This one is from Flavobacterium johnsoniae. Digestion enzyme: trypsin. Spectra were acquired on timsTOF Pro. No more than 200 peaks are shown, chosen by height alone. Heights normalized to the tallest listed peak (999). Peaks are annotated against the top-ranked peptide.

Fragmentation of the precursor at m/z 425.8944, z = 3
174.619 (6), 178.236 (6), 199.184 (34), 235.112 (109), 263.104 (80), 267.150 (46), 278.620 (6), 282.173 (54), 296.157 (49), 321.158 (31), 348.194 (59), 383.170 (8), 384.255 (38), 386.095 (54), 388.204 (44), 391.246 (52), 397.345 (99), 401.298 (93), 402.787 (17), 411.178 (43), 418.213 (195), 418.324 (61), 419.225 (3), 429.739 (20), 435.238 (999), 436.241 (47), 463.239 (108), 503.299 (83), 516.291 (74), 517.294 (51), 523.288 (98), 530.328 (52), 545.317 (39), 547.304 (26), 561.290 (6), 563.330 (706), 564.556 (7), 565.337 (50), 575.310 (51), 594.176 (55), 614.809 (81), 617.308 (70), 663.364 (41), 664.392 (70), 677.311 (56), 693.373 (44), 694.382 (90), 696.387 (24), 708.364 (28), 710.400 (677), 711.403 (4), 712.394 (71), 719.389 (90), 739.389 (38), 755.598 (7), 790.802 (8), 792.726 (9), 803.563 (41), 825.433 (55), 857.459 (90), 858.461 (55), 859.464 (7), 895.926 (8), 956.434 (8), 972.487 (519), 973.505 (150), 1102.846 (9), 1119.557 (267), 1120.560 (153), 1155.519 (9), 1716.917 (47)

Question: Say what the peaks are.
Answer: 435.24 y_3; 563.33 y_4; 282.17 y_4^2; 710.40 y_5; 857.46 y_6; 972.49 y_7; 1119.56 y_8; 321.16 y_2-NH3; 418.21 y_3-NH3; 545.32 y_4-H2O; 693.37 y_5-NH3; 263.10 int FD; 436.24 y_3 13C; 711.40 y_5 13C; 858.46 y_6 13C; 859.46 y_6 13C2; 1120.56 y_8 13C

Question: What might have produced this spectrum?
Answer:
1) GVFDFFKPYR: 90%

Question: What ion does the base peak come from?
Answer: The m/z 435.238 peak is y_3, meaning the last 3 residues (PYR), charge 1+.

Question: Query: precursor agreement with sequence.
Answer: The calculated value is m/z 425.8889, and the resulting error is +13.0 ppm.

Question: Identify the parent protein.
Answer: Hydroxymethylglutaryl-CoA synthase (BKM63_04585, A0A1J7BXZ1), residues 189 to 198 (other genes whose proteins hold it: 1).

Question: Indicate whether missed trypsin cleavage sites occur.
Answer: There are none.